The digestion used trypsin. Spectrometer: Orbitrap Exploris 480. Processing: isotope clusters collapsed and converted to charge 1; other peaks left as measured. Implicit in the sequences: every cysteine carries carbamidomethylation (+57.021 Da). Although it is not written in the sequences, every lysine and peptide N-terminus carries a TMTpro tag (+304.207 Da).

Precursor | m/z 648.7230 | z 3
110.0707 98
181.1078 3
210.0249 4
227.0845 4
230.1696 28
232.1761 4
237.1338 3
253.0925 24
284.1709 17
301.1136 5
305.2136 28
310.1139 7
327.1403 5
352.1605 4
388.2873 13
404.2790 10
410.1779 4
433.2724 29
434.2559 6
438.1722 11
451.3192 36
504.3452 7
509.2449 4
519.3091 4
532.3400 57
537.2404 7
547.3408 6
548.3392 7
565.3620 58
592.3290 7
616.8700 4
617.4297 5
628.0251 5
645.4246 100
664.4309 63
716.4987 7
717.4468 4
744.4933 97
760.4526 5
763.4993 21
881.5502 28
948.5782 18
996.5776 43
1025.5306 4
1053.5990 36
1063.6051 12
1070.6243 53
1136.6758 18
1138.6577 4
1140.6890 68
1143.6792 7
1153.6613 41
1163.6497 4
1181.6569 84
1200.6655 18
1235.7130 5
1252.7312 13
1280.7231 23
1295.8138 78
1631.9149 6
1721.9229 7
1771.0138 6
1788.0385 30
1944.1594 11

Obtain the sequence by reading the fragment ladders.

With m/z 648.7230 and charge 3+, the precursor has a neutral mass of 1943.147 Da.

In the y series, reading runs from the C-terminus and begins at water plus a proton (19.018):
y1 451.3192: +432.3014 = K(+304.21)
y2 565.3620: +114.0428 = N
y3 664.4309: +99.0689 = V
y4 763.4993: +99.0684 = V
y6 948.5782: +185.0789 = a mass that would fit A + N, or G + Q
y7 1063.6051: +115.0269 = D
y8 1200.6655: +137.0604 = H
Delta (MH+ - last y): 743.49 = residues not identified by this step

b fragments, read from the N-terminus, starting with one proton (1.007):
b1 433.2724: +432.2651 = Q with the terminal +304.21
b2 532.3400: +99.0676 = V
b3 645.4246: +113.0846 = L/I
b4 744.4933: +99.0687 = V
b5 881.5502: +137.0569 = H
b6 996.5776: +115.0274 = D
b7 1053.5990: +57.0214 = G
b8 1181.6569: +128.0579 = Q
b9 1280.7231: +99.0662 = V
Last b -> MH+ - H2O (whole peptide): 645.42 = residues not identified by this step

The match is QVLVHDGQVVNK (calculated mass 1943.145 Da). The ladders do not distinguish L from I.

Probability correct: 99%
Ions assigned:
110.0707  immonium H
237.1338  VH internal
253.0925  HD internal
301.1136  DGQ internal
305.2136  cleaved tag
310.1139  HDG internal
352.1605  VHD internal
433.2724  b1
438.1722  HDGQ internal
451.3192  y1
504.3452  a2
532.3400  b2
548.3392  y2-NH3
565.3620  y2
617.4297  a3
645.4246  b3
664.4309  y3
716.4987  a4
744.4933  b4
763.4993  y4
881.5502  b5
948.5782  y6
996.5776  b6
1053.5990  b7
1063.6051  y7
1153.6613  a8
1163.6497  b8-H2O
1181.6569  b8
1200.6655  y8
1252.7312  a9
1280.7231  b9
1944.1594  parent